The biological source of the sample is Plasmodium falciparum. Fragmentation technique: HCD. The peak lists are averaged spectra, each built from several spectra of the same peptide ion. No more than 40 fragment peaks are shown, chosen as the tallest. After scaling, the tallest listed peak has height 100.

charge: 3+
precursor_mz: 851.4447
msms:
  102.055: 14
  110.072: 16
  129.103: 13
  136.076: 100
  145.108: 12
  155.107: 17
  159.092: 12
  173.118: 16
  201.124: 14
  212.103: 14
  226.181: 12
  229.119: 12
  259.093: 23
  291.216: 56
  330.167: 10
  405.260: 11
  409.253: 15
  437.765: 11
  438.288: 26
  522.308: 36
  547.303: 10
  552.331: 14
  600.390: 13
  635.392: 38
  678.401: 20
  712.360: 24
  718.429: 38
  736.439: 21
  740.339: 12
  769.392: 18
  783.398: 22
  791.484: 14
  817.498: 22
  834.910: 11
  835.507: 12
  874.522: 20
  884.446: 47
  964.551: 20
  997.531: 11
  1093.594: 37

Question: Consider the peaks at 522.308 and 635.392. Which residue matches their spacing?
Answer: The match is leucine or isoleucine (L/I): gap 113.084, residue mass 113.084.

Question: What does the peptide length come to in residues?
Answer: A total of 19 residues.

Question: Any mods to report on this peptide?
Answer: Yes, specifically an iTRAQ 4-plex tag on the N-terminus, carbamidomethylation on C16 and an iTRAQ 4-plex tag on K19.

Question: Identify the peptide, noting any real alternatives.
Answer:
- [+144.1021]-YTLITVEEYADILTAC[+57.0215]NFK[+144.1021] (99%)

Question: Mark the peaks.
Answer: imm. E at 102.055, imm. Y at 136.076, whole tag at 145.108, int(TV) at 201.124, int(VE) at 229.119, int(EE) at 259.093, y(1) at 291.216, int(TVE) at 330.167, y(2) at 438.288, b(3) at 522.308, y(8)-17^2+ at 547.303, y(3) at 552.331, b(4) at 635.392, y(4) at 712.360, b(5)-18 at 718.429, b(5) at 736.439, y(5) at 783.398, b(6)-18 at 817.498, b(6) at 835.507, y(6) at 884.446, b(7) at 964.551, y(7) at 997.531, b(8) at 1093.594

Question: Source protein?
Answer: Phosphoethanolamine N-methyltransferase (PMT, Q8IDQ9), residues 181 to 199.

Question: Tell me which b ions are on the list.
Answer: b3, b4, b5, b6, b7 and b8.

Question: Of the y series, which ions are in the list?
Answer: y1, y2, y3, y4, y5, y6 and y7.